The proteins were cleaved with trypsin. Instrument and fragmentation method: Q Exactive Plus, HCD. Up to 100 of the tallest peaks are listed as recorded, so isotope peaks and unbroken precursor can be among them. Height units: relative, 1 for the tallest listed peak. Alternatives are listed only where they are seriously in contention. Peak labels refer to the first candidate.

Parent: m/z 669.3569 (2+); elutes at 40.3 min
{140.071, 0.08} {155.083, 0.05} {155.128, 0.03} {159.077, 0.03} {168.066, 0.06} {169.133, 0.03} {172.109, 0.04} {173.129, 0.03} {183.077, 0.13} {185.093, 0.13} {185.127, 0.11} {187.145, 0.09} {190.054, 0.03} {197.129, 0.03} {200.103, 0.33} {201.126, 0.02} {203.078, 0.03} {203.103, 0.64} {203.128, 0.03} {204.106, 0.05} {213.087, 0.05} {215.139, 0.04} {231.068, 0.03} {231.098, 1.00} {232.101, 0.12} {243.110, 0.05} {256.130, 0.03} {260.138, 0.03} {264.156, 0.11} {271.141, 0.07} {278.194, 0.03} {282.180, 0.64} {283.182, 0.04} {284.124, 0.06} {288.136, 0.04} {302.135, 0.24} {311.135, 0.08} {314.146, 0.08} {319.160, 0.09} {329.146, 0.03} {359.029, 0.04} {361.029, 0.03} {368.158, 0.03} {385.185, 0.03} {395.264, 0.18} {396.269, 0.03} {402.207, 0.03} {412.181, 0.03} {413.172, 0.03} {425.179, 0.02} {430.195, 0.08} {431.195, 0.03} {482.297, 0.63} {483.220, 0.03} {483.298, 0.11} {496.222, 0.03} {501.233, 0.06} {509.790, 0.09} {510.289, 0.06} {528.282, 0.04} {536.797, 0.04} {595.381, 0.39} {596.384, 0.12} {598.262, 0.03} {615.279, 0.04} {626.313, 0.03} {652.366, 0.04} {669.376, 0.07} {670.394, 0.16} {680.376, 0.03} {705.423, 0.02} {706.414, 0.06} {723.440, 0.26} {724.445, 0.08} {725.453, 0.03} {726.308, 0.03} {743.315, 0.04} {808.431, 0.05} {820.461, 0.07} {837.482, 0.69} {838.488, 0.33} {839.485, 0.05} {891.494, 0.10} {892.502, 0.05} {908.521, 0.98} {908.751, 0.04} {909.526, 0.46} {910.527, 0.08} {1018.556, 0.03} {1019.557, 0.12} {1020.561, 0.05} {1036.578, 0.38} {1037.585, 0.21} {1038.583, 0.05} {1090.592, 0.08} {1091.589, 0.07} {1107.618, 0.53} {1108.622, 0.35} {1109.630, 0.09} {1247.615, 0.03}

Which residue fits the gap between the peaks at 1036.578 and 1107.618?
The difference is 71.040, which corresponds to alanine (A), residue mass 71.037.

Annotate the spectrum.
185.127 = y1 +R[Label:13C(6)15N(4)], 282.180 = y2 +P, 395.264 = y3 +L, 482.297 = y4 +S, 595.381 = y5 +I, 723.440 = y6 +Q, 837.482 = y7 +N, 908.521 = y8 +A, 1036.578 = y9 +Q, 1107.618 = y10 +A, 231.098 = b2 +TE, 302.135 = b3 +A, 430.195 = b4 +Q, 501.233 = b5 +A, 615.279 = b6 +N, 705.423 = y6-H2O, 706.414 = y6-NH3, 820.461 = y7-NH3, 891.494 = y8-NH3, 1019.557 = y9-NH3, 509.790 = y9-H2O^2, 1090.592 = y10-NH3, 213.087 = b2-H2O, 284.124 = b3-H2O, 412.181 = b4-H2O, 483.220 = b5-H2O, 726.308 = b7-NH3, 203.103 = a2, 172.109 = internal-AQ-CO, 200.103 = internal-AQ, 243.110 = internal-NQ, 271.141 = internal-AQA, 311.135 = internal-EAQ-H2O, 314.146 = internal-QAN, 329.146 = internal-EAQ, 385.185 = internal-AQAN, 204.106 = a2 iso1, 232.101 = b2 iso1, 283.182 = y2 iso1, 396.269 = y3 iso1, 431.195 = b4 iso1, 483.298 = y4 iso1, 510.289 = y9-H2O^2 iso1, 596.384 = y5 iso1, 724.445 = y6 iso1, 725.453 = y6 iso2, 838.488 = y7 iso1, 839.485 = y7 iso2, 892.502 = y8-NH3 iso1, 909.526 = y8 iso1, 910.527 = y8 iso2, 1020.561 = y9-NH3 iso1, 1037.585 = y9 iso1, 1038.583 = y9 iso2, 1091.589 = y10-NH3 iso1, 1108.622 = y10 iso1, 1109.630 = y10 iso2

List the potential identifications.
TEAQANQISLPR[Label:13C(6)15N(4)] - near certain

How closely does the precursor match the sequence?
The calculated m/z equals 669.3560; accordingly, the error equals +1.3 ppm.

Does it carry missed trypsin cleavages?
No missed cleavages.

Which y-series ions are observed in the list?
y1, y2, y3, y4, y5, y6, y7, y8, y9 and y10.

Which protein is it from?
COMM domain-containing protein 9 (COMMD9, Q9P000), residues 111 to 122.